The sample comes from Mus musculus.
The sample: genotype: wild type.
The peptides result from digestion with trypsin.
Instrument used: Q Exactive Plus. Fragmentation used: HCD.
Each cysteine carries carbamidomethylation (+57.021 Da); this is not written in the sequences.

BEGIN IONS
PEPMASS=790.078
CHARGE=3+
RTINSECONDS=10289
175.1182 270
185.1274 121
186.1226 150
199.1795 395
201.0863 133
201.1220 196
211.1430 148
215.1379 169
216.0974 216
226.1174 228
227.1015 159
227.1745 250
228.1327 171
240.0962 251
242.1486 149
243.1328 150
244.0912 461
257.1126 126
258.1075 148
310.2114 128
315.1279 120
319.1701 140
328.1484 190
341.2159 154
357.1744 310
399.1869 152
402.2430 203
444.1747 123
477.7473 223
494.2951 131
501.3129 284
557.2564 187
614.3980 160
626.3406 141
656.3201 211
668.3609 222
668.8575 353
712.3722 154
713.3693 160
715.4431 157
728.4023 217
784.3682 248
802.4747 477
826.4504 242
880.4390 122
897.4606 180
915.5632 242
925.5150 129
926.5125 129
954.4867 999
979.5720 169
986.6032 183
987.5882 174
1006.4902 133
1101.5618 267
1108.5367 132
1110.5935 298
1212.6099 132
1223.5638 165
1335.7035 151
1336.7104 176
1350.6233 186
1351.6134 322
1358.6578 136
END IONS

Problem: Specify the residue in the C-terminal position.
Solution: Lysine, i.e. K.

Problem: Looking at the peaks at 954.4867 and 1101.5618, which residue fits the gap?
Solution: Gap 147.0751: phenylalanine (F), residue mass 147.0684.

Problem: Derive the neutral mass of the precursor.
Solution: 2367.212 Da, where the mass equals 3 times (m/z − 1.00728).

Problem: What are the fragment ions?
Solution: {"y4": 494.2951, "y6 +SF": 728.4023, "y8 +PE": 954.4867, "y8++": 477.7473, "y9 +F": 1101.5618, "y11 +EQ": 1358.6578, "b2 +NE": 244.0912, "b3 +A": 315.1279, "b4 +E": 444.1747, "b5 +L": 557.2564, "b6 +V": 656.3201, "b8 +QL": 897.4606, "b8-NH3": 880.4390, "a2": 216.0974, "int LVQ": 341.2159}

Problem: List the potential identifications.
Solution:
* NEAELVQLIEQFPESFFTVK [99%]

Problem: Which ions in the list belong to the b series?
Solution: b2, b3, b4, b5, b6 and b8.

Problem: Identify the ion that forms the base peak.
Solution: m/z 954.4867 is assigned as y8, that is, the last 8 residues (PESFFTVK), charge 1+.